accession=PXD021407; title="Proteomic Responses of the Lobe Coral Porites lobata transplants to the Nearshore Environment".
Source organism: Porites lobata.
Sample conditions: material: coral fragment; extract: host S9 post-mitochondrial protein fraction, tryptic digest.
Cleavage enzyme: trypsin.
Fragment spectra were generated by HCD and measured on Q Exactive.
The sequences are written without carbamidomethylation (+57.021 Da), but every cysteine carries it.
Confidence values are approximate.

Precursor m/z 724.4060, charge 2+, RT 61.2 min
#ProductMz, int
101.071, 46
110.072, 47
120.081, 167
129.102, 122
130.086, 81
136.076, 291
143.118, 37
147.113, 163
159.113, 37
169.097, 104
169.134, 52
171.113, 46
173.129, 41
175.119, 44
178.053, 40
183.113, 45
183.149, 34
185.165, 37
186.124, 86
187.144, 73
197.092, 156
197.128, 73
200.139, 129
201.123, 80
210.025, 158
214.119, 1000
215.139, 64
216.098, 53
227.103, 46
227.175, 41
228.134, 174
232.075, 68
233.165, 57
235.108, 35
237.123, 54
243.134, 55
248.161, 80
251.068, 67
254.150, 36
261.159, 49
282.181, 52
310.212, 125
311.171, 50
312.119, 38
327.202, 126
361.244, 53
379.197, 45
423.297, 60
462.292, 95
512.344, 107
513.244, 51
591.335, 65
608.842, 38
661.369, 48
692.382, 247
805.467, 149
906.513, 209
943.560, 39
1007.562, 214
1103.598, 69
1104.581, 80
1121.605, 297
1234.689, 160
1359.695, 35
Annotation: 147.113 [y1 +K]; 248.161 [y2 +T]; 361.244 [y3 +L]; 462.292 [y4 +T]; 591.335 [y5 +E]; 692.382 [y6 +T]; 805.467 [y7 +I]; 906.513 [y8 +T]; 1007.562 [y9 +T]; 1121.605 [y10 +N]; 1234.689 [y11 +L]; 214.119 [b2 +VN]; 327.202 [b3 +L]; 129.102 [y1-H2O]; 130.086 [y1-NH3]; 1103.598 [y10-H2O]; 1104.581 [y10-NH3]; 608.842 [y11-H2O^2]; 197.092 [b2-NH3]; 186.124 [a2]; 187.144 [internal TI-CO]; 197.128 [internal TI-H2O]; 200.139 [internal NL-CO]; 215.139 [internal TI]; 216.098 [internal NT]; 228.134 [internal NL]
Ranking:
#1 VNLNTTITETLTK [confident]
Modifications: none | Calculated monoisotopic mass: 1446.7930 Da | Precursor mass error: +3.1 ppm | Explained intensity: 62% | Bonds covered: 11 of 12 | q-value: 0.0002 | Taxon: Porites lobata | Observed mass: 1446.797 Da | Order not fixed by the main ion series: V1-N2